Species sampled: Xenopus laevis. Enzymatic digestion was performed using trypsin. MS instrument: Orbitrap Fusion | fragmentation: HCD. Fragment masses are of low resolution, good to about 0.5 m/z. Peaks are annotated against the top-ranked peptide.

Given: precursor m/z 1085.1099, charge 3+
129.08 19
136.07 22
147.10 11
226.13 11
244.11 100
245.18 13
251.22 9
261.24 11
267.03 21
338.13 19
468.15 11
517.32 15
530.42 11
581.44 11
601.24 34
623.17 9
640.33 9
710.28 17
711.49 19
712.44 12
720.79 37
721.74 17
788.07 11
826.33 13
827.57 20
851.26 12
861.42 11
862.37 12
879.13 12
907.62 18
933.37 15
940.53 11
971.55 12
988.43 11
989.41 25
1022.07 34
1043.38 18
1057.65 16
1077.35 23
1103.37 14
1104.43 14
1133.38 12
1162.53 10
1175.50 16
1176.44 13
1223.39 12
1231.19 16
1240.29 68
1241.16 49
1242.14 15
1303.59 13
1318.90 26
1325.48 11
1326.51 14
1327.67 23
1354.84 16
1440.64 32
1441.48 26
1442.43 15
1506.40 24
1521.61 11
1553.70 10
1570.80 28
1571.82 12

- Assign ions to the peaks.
  147.10,y1
244.11,y2
517.32,y5
826.33,y8
989.41,y9
1104.43,y10
1175.50,y11
1303.59,y12
907.62,y16^2+
267.03,b2
338.13,b3
710.28,b6
988.43,b8
1162.53,b10
1325.48,b11
1440.64,b12
720.79,b12^2+
851.26,b14^2+
129.08,y1-H2O
226.13,y2-H2O
1133.38,y20^2+ or b19^2+
1553.70,y14 or y27-H2O^2+
136.07,imm Y
1176.44,y11 isotope
1441.48,b12 isotope

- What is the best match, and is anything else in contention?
  (+42.01)-SHAKEDYDSSYDPYSYQADYDGHTGDPK
Confidence in the match: high, 99%

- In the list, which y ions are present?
  y1, y2, y5, y8, y9, y10, y11, y12 and y16.

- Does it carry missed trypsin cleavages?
  The count is 1, after K4.

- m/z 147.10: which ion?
  m/z 147.10 = y1; the last residue (K), charge 1+.

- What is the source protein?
  Eukaryotic translation initiation factor 3 subunit L (eif3l, Q8AVJ0), residues 2 to 29.